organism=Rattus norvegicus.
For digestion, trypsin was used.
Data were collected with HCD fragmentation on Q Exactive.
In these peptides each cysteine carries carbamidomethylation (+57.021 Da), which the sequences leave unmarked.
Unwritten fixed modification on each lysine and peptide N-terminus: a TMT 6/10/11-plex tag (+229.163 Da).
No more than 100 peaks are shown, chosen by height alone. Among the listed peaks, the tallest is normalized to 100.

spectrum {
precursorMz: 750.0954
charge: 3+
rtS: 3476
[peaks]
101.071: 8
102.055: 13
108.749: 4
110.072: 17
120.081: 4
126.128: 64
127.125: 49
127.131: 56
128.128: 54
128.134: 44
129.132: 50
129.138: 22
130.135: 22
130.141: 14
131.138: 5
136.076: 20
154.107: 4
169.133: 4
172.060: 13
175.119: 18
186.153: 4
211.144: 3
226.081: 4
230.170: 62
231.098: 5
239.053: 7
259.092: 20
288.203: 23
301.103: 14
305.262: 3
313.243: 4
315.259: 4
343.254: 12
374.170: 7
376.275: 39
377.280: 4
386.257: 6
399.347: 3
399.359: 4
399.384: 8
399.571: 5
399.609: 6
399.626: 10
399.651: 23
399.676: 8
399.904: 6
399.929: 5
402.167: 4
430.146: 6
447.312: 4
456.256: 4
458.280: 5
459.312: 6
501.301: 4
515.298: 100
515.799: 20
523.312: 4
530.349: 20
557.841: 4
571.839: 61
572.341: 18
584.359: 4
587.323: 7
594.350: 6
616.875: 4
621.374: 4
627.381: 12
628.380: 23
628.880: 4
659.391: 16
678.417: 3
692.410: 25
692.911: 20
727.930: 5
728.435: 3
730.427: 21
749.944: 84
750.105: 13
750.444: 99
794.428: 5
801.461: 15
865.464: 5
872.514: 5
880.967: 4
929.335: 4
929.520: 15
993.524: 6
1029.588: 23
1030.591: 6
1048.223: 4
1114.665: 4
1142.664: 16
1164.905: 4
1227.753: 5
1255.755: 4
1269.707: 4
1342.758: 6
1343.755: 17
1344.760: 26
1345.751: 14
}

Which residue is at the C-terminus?
K, that is, lysine.

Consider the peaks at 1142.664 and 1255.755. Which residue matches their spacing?
The gap amounts to 113.091; the matching residue is leucine or isoleucine (L/I) at residue mass 113.084.

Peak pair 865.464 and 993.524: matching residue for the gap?
That is a gap of 128.060, so it matches glutamine (Q) (residue mass 128.059).

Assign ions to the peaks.
376.275 (y1 +K), 523.312 (y2 +M(ox)), 594.350 (y3 +A), 794.428 (y5 +AE), 865.464 (y6 +A), 993.524 (y7 +Q), 1029.588 (b8), 515.298 (b8^2), 1142.664 (b9 +L), 571.839 (b9^2), 1255.755 (b10 +I), 628.380 (b10^2), 692.410 (b11^2 +Q), 727.930 (b12^2 +A), 459.312 (y2-CH4SO), 530.349 (y3-CH4SO), 659.391 (y4-CH4SO), 730.427 (y5-CH4SO), 801.461 (y6-CH4SO), 929.520 (y7-CH4SO), 1227.753 (a10), 101.071 (imm. Q), 102.055 (imm. E), 230.170 (cleaved tag), 126.128 (reporter ion), 127.125 (reporter ion), 127.131 (reporter ion), 128.128 (reporter ion), 128.134 (reporter ion), 129.132 (reporter ion), 129.138 (reporter ion), 130.135 (reporter ion), 130.141 (reporter ion), 131.138 (reporter ion), 377.280 (y1 iso1), 515.799 (b8^2 iso1), 572.341 (b9^2 iso1), 628.880 (b10^2 iso1), 692.911 (b11^2 iso1), 728.435 (b12^2 iso1), 1030.591 (b8 iso1)

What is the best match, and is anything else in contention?
  RVAGSVTELIQAAEAM(ox)K [secure, 99%]

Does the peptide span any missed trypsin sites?
After R1; 1 in total.

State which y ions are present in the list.
y1, y2, y3, y5, y6 and y7.

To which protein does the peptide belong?
Talin 1 (Tln1, G3V852), residues 2324 to 2340 (not unique: other genes encoding it, 1).

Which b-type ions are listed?
b8, b9, b10, b11 and b12.